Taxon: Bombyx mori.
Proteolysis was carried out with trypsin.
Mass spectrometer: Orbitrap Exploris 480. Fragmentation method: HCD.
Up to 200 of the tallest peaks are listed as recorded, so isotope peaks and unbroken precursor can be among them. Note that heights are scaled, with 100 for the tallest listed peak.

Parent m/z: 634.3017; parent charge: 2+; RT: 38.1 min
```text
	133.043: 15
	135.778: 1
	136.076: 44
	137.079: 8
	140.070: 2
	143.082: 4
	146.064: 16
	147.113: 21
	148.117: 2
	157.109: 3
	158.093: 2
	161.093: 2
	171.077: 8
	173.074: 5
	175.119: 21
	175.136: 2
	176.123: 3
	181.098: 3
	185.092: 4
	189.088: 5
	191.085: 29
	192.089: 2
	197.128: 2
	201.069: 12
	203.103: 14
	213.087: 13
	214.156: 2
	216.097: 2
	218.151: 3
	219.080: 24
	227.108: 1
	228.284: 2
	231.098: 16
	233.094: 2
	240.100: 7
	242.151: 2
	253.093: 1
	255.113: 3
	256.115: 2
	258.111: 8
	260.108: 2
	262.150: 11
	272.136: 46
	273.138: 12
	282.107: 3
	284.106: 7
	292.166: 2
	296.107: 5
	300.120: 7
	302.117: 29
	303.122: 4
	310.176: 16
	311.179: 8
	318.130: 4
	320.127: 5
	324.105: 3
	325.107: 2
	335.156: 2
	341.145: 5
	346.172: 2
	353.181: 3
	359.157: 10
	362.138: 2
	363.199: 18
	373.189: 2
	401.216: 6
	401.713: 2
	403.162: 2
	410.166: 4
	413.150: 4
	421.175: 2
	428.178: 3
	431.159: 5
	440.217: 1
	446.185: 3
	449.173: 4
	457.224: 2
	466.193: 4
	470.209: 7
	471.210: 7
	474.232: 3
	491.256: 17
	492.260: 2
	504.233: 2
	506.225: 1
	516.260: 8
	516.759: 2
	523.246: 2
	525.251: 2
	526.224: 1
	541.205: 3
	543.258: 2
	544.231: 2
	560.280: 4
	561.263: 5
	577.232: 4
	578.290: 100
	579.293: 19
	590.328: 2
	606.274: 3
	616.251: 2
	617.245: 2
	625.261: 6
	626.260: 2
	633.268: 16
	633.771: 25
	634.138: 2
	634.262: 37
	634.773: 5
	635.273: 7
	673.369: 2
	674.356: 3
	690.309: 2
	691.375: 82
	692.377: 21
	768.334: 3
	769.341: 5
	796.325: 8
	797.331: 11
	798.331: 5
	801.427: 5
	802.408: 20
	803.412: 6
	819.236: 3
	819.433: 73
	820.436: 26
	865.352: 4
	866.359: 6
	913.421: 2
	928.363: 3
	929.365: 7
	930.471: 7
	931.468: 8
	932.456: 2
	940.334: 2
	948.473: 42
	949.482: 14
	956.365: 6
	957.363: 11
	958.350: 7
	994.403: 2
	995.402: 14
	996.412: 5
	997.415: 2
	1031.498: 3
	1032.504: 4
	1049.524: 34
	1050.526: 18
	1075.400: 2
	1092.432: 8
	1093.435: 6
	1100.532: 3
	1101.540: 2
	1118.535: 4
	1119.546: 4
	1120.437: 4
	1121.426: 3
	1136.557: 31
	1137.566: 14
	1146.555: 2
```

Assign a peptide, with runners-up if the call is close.
MSTEQLSQTSR
Chance of being right: 99%

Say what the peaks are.
y1-H2O 157.109; y1-NH3 158.093; internal-ST-CO 161.093; internal-ST-H2O 171.077; y1 175.119; y1 M+1 176.123; internal-ST 189.088; a2 191.085; a2 M+1 192.089; b2-H2O 201.069; internal-TE-CO 203.103; internal-TE-H2O 213.087; internal-QL-CO 214.156; internal-SQ 216.097; b2 219.080; internal-TE 231.098; internal-EQ-H2O 240.100; internal-QL 242.151; internal-EQ 258.111; y2 262.150; internal-STE-H2O 300.120; b3-H2O 302.117; b3-H2O M+1 303.122; internal-STE 318.130; b3 320.127; internal-TEQ-H2O 341.145; y3-NH3 346.172; internal-TEQ 359.157; y3 363.199; y7-H2O²⁺ 401.216; a4 421.175; b4-H2O 431.159; b4 449.173; y4-NH3 474.232; y4 491.256; y4 M+1 492.260; y9-H2O²⁺ 516.260; y9-H2O²⁺ M+1 516.759; y5-H2O 560.280; y5-NH3 561.263; b5 577.232; y5 578.290; y5 M+1 579.293; y6-H2O 673.369; b6 690.309; y6 691.375; y6 M+1 692.377; y7-H2O 801.427; y7-NH3 802.408; y7-NH3 M+1 803.412; y7 819.433; y7 M+1 820.436; y8-H2O 930.471; y8 948.473; y8 M+1 949.482; y9-NH3 1032.504; y9 1049.524; y9 M+1 1050.526; y10-H2O 1118.535; y10-H2O M+1 1119.546; y10 1136.557; y10 M+1 1137.566